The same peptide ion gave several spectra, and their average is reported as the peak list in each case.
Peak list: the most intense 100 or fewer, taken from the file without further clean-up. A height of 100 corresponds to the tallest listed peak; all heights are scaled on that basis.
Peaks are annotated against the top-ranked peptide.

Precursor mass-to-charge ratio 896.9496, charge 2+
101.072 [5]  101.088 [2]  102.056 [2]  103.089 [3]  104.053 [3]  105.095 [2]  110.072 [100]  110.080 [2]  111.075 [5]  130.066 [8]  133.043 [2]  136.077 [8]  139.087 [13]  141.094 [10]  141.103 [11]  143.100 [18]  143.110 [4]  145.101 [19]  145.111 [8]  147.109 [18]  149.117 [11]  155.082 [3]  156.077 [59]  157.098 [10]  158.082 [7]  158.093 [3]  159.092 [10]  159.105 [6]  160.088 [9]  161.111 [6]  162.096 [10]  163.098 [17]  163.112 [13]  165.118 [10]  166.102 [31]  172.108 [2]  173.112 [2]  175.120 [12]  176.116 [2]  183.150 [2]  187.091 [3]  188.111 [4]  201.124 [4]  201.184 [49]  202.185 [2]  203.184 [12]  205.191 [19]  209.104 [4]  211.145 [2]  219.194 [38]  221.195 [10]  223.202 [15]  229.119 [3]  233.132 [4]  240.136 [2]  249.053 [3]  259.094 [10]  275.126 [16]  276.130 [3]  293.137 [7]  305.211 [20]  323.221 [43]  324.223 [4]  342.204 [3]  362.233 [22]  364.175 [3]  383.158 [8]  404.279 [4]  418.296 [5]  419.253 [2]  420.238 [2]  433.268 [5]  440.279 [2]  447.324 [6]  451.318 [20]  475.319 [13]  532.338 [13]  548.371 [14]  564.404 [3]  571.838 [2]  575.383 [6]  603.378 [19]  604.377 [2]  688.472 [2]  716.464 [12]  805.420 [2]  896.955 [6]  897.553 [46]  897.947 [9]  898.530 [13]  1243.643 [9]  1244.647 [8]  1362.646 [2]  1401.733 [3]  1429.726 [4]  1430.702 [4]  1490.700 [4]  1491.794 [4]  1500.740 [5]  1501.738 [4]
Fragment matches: y1 (156.077); y2 (293.137); y3 (364.175); b9 (1243.643); b10 (1429.726); b11 (1500.740); y2-H2O (275.126); a10 (1401.733); prec 2+ (896.955); Imm-E (102.056); Imm-H (110.072); Imm-W (159.092); intact tag (305.211); Imm-H M+1 (111.075); y2-H2O M+1 (276.130); b9 M+1 (1244.647); b11 M+1 (1501.738)
Matches:
1) [iTRAQ8plex]-Q[Gln->pyro-Glu]GVDLNSIEWAHH [90%]
PTMs: an iTRAQ 8-plex tag on the N-terminus and cyclisation to pyroglutamate on Q1 | Molecular formula: C73[13C]7H117N22[15N]O24 | Monoisotopic mass: 1791.8847 Da | Intensity explained: 26% | Protein match: Cysteine desulfurase IscS (iscS, P0A6B7) | Location: 392-404 | Taxon: Escherichia coli | Residues whose order the peaks leave open: Q1-E9

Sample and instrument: Derived from Escherichia coli. The peptide ions were fragmented by HCD.